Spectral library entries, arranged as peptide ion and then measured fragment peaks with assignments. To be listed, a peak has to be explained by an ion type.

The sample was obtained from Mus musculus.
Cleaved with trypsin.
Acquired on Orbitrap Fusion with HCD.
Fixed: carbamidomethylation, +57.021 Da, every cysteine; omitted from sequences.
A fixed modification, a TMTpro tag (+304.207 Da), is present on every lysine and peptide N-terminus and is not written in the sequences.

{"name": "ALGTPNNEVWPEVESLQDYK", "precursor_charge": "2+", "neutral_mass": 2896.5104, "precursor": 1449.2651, "ions": [[647.41, 100, "b4"], [376.25, 72, "b1"], [614.39, 72, "y2"], [1101.59, 58, "b8"], [489.34, 54, "b2"], [1200.66, 53, "b9"], [451.32, 48, "y1"], [546.36, 47, "b3"], [1511.80, 38, "y10"], [729.41, 29, "y3"], [305.22, 24, "cleaved tag"], [1057.59, 21, "y6"]]}
Est. probability: 99%

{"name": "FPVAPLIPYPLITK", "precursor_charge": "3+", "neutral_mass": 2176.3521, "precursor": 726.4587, "ions": [[719.44, 100, "b4"], [452.28, 70, "b1"], [552.37, 61, "y2"], [211.14, 45, "int(PL)"], [451.32, 42, "y1"], [875.59, 38, "y5"], [665.46, 36, "y3"], [183.15, 33, "int(PL-CO)"], [929.58, 30, "b6"], [438.30, 26, "y5^2"], [648.41, 26, "b3"], [233.13, 23, "int(PY-CO)"], [120.08, 22, "immonium F"], [1135.70, 17, "y7"], [1042.66, 14, "b7"], [136.08, 10, "immonium Y"], [261.12, 10, "int(PY)"], [620.41, 10, "a3"], [424.29, 10, "a1"]]}
Est. probability: 99%